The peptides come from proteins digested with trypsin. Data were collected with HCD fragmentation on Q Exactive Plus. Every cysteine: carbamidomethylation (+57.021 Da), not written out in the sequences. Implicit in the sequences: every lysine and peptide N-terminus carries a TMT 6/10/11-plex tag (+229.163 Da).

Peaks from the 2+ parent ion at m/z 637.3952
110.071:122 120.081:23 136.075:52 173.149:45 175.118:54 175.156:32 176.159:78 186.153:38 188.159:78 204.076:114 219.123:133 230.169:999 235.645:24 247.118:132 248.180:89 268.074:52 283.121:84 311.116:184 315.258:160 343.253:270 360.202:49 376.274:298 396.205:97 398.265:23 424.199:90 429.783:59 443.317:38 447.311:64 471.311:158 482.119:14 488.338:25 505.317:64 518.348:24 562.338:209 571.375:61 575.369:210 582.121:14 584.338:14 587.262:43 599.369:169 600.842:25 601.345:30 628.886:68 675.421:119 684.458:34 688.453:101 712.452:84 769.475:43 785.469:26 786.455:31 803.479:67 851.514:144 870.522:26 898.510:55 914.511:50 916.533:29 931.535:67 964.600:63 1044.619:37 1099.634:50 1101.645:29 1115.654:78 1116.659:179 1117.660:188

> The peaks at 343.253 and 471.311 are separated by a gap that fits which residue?
Gap 128.058: glutamine (Q), residue mass 128.059.

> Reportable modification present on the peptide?
No, none.

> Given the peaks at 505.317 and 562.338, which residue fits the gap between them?
It works out to 57.021, which fits glycine (G) (residue mass 57.021).

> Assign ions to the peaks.
230.169 cleaved tag, 315.258 a(1), 343.253 b(1), 376.274 y(1), 443.317 a(2), 471.311 b(2), 505.317 y(2), 562.338 y(3), 571.375 a(3), 599.369 b(3), 628.886 p-NH3²⁺, 675.421 y(4), 684.458 a(4), 712.452 b(4), 769.475 b(5), 785.469 y(5)-H2O, 786.455 y(5)-NH3, 803.479 y(5), 870.522 a(6), 898.510 b(6), 914.511 y(6)-NH3, 931.535 y(6)

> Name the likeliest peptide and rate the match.
LQQLGEK (99%)

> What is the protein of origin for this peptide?
Tether containing UBX domain for GLUT4 (Aspscr1, Q8VBT9), residues 128 to 134.

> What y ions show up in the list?
y1, y2, y3, y4, y5 and y6.

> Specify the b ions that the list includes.
b1, b2, b3, b4, b5 and b6.

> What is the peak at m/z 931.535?
The ion y(6) gives the peak at m/z 931.535; it corresponds to the last 6 residues (QQLGEK), charge 1+.